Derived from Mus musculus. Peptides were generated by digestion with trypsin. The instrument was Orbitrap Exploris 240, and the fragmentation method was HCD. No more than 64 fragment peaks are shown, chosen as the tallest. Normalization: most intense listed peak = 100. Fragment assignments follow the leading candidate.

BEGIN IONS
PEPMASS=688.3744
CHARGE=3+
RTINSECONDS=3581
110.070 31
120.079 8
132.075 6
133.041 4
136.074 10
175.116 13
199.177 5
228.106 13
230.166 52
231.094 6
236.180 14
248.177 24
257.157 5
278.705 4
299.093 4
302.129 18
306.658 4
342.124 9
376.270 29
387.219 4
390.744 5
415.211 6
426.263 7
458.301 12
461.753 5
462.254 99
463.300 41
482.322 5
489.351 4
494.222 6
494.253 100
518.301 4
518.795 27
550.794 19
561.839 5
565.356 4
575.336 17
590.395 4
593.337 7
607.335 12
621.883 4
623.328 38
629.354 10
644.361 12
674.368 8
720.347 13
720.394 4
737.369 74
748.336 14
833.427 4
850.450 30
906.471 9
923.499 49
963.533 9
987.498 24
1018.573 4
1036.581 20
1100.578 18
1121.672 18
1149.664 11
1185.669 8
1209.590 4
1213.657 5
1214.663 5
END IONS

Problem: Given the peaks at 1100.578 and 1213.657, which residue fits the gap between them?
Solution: The step is 113.079; leucine or isoleucine (L/I) has residue mass 113.084 and matches it.

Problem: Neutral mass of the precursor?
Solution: The m/z less the proton mass (1.00728), all multiplied by 3, is 2062.101 Da.

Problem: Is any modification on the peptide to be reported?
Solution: Yes, modified as follows: a TMT 6/10/11-plex tag on the N-terminus, oxidation on M3, carbamidomethylation on C11 and a TMT 6/10/11-plex tag on K13.

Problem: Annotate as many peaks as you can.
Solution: 376.270 [y1] | 463.300 [y2] | 623.328 [y3] | 737.369 [y4] | 850.450 [y5] | 963.533 [y6] | 987.498 [b6] | 494.253 [b6^2+] | 1100.578 [b7] | 550.794 [b7^2+] | 1213.657 [b8] | 607.335 [b8^2+] | 720.347 [y4-NH3] | 833.427 [y5-NH3] | 482.322 [b2-NH3] | 629.354 [b3-NH3] | 923.499 [b6-CH4SO] | 1036.581 [b7-CH4SO] | 1149.664 [b8-CH4SO] | 1185.669 [a8] | 342.124 [internal PED] | 133.041 [immonium C(cam)] | 230.166 [intact tag] | 1214.663 [b8 iso1]

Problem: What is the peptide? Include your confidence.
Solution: {"[+229.1629]-RIM[+15.9949]PEDIIINC[+57.0215]SK[+229.1629]": "99%"}

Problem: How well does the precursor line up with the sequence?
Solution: The calculated m/z is 688.3846, so the error is -14.9 ppm.